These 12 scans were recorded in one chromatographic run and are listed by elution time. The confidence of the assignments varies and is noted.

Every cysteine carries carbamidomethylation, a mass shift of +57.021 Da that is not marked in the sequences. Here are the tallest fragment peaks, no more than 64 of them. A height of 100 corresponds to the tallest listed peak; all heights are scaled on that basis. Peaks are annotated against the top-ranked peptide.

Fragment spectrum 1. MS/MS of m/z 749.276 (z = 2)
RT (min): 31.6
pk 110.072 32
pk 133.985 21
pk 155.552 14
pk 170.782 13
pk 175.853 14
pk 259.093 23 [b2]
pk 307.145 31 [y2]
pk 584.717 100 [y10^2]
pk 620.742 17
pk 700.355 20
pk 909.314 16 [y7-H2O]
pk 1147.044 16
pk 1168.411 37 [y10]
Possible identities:
1) EEAPGSCETDDCK [probable, 90%]
Matched intensity: 58%

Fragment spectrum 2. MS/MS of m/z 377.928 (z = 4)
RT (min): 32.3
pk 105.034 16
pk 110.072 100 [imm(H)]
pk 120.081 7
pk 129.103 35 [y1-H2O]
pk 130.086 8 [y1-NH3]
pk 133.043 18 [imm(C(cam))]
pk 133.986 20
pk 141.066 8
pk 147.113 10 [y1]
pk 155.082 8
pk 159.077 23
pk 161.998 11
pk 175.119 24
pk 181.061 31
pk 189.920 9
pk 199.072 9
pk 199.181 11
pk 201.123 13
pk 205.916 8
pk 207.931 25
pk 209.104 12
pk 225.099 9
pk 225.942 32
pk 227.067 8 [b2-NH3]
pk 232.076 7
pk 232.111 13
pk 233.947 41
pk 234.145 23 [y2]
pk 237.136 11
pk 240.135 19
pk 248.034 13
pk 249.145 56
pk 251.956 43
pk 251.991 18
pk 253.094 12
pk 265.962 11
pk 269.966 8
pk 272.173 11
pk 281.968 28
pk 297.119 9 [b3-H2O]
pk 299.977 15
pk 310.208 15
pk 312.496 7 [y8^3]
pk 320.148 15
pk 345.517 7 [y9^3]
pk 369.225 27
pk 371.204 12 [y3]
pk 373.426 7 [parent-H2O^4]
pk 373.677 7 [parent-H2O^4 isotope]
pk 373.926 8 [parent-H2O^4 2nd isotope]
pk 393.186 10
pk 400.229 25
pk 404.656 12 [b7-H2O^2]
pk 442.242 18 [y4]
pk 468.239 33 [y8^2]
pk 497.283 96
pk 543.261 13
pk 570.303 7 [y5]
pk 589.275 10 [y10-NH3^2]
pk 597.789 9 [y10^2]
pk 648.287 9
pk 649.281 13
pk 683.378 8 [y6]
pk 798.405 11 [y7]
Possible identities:
1) QDACVHDLQAHSK [confident, 99%]
Matched intensity: 31%

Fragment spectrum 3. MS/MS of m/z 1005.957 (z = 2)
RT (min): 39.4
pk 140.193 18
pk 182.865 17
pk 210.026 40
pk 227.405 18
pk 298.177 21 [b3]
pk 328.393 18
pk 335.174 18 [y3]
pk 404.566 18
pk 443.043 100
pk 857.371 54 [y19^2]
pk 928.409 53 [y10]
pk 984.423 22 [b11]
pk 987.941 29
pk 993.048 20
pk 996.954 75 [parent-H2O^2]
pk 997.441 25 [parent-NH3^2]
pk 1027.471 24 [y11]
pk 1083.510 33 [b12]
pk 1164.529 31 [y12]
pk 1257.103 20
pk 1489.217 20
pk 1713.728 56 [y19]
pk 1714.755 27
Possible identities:
1) SPISSGSSGSHVSGTSSSSGMK [possible, 60%]
2) anything else [possible, 40%]

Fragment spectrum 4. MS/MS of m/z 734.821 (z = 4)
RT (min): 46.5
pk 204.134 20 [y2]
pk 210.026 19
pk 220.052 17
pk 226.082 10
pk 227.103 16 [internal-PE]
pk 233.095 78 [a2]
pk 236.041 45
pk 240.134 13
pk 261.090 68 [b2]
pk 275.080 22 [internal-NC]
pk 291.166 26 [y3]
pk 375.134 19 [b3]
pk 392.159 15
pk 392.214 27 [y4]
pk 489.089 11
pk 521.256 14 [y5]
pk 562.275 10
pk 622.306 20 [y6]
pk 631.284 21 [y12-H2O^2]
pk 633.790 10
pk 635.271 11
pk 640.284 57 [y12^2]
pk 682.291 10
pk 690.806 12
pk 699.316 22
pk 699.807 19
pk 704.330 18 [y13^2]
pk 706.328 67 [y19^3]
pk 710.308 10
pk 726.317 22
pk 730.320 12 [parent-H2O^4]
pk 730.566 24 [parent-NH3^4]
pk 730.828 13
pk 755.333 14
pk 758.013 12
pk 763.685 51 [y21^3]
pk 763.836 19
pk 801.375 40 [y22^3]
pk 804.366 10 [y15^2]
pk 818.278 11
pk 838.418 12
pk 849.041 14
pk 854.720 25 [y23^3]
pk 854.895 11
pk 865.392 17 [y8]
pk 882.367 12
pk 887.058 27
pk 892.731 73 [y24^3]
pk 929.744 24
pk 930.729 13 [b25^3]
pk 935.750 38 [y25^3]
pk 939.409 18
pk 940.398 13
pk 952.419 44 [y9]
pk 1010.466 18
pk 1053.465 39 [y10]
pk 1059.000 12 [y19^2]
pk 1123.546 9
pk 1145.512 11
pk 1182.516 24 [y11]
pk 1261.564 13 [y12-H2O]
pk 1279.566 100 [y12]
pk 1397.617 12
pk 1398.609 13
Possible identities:
1) MENCLGDSRHEAEKPETSENTETSGK [confident, 99%]
Matched intensity: 66%

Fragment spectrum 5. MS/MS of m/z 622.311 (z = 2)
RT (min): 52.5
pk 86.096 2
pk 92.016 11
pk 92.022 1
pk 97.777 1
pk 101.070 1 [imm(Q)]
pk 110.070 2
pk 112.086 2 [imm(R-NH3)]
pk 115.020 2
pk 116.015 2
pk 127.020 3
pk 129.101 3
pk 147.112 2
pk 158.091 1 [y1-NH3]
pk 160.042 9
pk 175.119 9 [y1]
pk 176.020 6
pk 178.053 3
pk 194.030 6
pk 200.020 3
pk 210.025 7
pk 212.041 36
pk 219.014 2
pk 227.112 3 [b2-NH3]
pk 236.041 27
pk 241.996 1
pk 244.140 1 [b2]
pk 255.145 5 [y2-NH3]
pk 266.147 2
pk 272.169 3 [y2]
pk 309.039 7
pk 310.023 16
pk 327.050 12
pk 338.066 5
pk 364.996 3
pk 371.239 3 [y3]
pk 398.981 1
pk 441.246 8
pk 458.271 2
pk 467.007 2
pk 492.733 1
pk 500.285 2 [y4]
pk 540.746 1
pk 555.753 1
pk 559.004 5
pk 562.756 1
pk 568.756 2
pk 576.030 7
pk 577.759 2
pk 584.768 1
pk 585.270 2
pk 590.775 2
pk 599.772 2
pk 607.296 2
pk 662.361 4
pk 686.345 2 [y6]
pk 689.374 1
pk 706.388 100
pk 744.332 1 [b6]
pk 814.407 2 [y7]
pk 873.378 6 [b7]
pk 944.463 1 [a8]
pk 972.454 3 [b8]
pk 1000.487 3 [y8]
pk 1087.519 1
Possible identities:
1) SRWQGEEVPR [probable, 90%]
Matched intensity: 13%

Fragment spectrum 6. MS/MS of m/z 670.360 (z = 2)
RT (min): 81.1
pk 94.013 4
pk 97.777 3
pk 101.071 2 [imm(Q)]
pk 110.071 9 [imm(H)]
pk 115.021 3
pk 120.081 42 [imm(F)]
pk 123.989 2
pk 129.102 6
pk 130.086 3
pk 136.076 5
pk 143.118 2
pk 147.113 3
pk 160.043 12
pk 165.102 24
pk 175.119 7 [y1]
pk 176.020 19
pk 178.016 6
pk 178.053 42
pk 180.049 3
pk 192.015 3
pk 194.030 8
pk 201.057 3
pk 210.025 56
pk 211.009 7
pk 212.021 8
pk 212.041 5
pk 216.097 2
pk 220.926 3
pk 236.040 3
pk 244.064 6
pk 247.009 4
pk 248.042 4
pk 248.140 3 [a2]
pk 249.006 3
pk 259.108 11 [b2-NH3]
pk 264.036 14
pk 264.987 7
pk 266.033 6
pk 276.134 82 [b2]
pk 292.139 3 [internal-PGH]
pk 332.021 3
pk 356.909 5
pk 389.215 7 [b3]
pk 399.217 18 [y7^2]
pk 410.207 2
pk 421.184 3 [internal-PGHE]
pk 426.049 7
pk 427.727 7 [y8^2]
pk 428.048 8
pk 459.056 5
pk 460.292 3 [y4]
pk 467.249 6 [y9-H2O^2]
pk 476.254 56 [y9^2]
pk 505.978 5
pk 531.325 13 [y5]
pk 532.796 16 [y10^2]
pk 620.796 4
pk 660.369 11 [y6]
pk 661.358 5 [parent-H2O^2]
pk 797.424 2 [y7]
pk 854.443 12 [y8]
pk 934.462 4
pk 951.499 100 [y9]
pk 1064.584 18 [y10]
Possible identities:
1) FQLPGHEAATLR [confident, 99%]
Matched intensity: 57%

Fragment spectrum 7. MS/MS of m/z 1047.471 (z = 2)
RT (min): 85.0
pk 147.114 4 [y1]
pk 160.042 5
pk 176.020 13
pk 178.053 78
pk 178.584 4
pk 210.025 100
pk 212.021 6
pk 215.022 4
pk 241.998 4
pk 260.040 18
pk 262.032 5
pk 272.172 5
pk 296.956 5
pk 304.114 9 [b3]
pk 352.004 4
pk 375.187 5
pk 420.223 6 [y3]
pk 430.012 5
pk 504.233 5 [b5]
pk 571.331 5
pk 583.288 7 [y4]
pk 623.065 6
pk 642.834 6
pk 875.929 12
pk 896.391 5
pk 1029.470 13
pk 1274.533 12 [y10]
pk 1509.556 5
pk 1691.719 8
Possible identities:
1) TSDVTSTKGNEFEDYCLK [probable, 90%]
Matched intensity: 12%

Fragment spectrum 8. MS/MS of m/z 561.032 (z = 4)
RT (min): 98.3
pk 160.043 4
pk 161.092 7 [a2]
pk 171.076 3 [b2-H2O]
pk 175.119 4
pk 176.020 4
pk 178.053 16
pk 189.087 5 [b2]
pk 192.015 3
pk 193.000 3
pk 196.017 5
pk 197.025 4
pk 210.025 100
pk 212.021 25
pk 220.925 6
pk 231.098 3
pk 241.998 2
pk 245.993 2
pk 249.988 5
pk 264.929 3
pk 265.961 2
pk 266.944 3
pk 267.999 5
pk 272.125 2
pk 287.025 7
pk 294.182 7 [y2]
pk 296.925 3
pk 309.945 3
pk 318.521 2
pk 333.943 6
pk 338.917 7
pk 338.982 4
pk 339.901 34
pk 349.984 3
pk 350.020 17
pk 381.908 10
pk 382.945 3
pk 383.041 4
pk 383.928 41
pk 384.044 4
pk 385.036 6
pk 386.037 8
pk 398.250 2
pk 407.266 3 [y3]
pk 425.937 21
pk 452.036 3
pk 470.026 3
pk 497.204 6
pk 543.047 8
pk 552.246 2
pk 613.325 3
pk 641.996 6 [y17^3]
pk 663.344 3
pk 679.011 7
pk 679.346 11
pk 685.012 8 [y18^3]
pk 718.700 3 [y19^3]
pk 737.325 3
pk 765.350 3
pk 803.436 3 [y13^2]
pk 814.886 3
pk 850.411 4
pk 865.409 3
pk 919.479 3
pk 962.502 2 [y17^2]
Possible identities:
1) STESSSGPKREEIMESVLFK [probable, 90%]
Matched intensity: 9%

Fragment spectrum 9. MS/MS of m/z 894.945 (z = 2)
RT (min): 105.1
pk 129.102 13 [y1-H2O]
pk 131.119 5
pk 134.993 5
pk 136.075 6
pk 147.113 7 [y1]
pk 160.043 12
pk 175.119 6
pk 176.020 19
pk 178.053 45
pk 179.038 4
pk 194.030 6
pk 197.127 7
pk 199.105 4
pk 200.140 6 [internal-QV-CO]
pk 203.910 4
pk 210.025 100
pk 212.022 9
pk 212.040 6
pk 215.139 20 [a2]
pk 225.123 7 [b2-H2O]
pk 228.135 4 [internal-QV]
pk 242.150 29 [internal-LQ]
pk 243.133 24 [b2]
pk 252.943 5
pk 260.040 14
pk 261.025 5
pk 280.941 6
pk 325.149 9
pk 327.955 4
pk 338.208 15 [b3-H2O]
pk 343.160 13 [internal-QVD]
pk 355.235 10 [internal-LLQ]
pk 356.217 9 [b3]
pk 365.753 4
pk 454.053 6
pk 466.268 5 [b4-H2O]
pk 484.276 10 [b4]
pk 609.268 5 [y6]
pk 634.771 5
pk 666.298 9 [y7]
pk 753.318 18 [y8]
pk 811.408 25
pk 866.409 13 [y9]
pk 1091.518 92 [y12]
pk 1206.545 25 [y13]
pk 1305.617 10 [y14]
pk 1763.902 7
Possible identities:
1) ELLQVDPGALSGGSCGTK [confident, 99%]
Matched intensity: 51%

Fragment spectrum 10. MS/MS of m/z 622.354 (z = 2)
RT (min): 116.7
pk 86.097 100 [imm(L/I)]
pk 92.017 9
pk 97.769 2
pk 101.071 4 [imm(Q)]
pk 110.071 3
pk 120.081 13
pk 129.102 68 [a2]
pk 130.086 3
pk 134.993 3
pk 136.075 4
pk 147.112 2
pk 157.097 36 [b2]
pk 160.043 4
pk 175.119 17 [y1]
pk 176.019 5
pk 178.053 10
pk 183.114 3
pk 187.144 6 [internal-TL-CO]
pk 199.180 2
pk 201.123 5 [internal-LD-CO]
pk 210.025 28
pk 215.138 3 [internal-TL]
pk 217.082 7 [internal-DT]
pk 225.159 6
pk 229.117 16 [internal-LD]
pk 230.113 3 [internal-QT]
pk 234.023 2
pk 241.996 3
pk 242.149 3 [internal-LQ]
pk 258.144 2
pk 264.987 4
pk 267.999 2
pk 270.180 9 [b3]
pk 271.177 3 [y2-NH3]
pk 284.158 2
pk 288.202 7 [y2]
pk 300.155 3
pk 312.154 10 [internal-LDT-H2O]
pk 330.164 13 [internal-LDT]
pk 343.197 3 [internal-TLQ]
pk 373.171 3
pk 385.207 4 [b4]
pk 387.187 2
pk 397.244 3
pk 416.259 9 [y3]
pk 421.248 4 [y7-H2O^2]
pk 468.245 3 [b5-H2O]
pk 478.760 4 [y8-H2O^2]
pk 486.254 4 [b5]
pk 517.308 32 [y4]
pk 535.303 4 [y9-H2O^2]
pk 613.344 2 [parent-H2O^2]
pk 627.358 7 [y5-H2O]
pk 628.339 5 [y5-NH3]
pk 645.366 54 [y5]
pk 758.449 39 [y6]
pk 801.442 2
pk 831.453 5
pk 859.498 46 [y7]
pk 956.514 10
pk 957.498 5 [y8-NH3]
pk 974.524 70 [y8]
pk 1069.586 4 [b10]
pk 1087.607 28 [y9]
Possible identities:
1) GVLDTLQTQLR [confident, 99%]
Matched intensity: 82%

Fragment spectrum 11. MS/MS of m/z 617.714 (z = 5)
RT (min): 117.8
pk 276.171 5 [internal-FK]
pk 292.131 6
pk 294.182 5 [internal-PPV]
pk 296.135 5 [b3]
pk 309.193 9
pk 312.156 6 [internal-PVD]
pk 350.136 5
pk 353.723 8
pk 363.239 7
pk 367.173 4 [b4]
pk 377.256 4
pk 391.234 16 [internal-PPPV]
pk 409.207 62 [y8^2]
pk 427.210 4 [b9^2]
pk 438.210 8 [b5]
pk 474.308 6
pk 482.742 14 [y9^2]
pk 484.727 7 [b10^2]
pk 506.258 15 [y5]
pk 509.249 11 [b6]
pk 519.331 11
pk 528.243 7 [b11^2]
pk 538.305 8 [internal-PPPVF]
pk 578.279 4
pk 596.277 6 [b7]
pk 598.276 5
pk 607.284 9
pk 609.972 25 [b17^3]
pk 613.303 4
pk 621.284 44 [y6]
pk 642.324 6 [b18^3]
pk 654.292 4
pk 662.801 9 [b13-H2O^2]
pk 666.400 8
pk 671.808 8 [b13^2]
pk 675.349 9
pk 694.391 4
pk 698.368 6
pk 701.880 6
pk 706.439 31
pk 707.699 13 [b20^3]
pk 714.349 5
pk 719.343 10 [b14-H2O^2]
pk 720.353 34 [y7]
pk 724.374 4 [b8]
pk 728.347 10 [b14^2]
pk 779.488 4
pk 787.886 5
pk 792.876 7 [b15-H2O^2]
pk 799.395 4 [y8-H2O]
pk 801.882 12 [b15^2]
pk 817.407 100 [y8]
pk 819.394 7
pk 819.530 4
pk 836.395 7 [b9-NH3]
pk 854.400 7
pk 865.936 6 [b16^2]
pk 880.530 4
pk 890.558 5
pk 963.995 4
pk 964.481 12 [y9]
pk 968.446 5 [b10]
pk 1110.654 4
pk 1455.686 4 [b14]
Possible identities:
1) HASAAASKEDSWTLFKPPPVFPVDNSSAK [confident, 99%]
Matched intensity: 72%

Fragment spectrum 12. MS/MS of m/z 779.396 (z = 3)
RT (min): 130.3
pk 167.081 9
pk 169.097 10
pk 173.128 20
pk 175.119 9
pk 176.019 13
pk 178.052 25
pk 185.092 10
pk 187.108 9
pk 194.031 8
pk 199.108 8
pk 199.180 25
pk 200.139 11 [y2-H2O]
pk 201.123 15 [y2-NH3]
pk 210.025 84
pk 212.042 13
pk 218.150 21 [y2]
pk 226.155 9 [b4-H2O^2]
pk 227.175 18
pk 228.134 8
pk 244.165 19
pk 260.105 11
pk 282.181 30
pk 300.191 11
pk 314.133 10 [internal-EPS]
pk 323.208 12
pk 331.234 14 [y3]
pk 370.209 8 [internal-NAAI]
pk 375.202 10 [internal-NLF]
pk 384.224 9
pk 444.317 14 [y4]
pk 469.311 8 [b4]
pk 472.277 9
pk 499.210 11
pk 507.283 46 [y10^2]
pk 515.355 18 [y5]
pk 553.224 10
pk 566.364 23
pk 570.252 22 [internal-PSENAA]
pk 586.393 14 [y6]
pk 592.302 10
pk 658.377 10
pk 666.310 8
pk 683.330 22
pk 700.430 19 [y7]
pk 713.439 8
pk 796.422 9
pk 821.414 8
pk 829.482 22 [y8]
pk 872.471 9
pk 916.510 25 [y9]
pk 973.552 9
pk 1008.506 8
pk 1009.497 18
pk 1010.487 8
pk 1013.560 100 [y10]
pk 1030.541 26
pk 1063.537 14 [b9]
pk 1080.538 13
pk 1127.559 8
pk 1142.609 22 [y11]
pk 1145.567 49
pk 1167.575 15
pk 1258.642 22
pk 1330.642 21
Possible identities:
1) IKNLFMQMGMEPSENAAIIAK [confident, 99%]
Matched intensity: 38%
Further peaks fit a co-eluting peptide: VSLLDGTDVSVDLPK, charge 2, m/z 779.42; its peaks: 187.11 = b2, 244.17 = y2, 300.19 = b3, 472.28 = y4, 658.38 = y6, 872.47 = y8, 1030.54 = y10, 1145.57 = y11

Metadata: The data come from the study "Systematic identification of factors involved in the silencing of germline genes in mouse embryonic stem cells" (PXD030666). The sample was obtained from Mus musculus. Recorded for this sample: material: embryonic stem cells; genotype: Usp7 knockout; treatment: anti-USP7 immunoprecipitation; extract: USP7 immunoprecipitate. Cleavage enzyme: trypsin. The instrument in this experiment was Q Exactive Plus.